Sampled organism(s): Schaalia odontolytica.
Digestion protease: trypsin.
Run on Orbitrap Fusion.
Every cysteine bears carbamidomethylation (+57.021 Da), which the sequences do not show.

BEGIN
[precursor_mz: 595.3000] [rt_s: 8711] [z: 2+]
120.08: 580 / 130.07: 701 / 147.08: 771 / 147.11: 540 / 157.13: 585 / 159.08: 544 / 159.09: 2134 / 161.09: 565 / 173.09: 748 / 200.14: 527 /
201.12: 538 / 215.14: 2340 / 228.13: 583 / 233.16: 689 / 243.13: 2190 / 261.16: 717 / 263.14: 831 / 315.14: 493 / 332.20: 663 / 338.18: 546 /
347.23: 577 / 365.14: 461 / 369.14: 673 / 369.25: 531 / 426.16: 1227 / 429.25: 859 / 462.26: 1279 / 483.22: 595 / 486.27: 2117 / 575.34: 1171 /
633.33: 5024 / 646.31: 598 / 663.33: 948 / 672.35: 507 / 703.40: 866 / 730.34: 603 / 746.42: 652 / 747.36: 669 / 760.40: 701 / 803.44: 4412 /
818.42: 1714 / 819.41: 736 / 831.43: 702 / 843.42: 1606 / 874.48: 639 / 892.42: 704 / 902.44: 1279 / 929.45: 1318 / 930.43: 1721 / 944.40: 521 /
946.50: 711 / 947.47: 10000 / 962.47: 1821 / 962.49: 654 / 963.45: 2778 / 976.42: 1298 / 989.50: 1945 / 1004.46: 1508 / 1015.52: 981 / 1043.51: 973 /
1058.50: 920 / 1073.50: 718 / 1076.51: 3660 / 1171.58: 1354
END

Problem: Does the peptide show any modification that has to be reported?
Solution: No, nothing to report.

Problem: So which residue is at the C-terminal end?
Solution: K, that is, lysine.

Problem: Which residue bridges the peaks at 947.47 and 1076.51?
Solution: The spacing of 129.04 matches glutamate (E), whose residue mass is 129.04.

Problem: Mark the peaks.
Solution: 147.11: y1, 347.23: y3, 462.26: y4, 575.34: y5, 703.40: y6, 818.42: y7, 947.47: y8, 1076.51: y9, 243.13: b2, 929.45: y8-H2O, 930.43: y8-NH3, 1058.50: y9-H2O, 215.14: a2

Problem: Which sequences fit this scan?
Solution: LEEDQIDTVK [secure]

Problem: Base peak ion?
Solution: The signal at m/z 947.47 corresponds to y8, namely the last 8 residues (EDQIDTVK), charge 1+.

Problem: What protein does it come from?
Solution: Phosphoglycerate kinase (pgk, A0A0V8RR38), residues 241 to 250.

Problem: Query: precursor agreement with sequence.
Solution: Against the calculated m/z of 595.3010, the error is -1.6 ppm.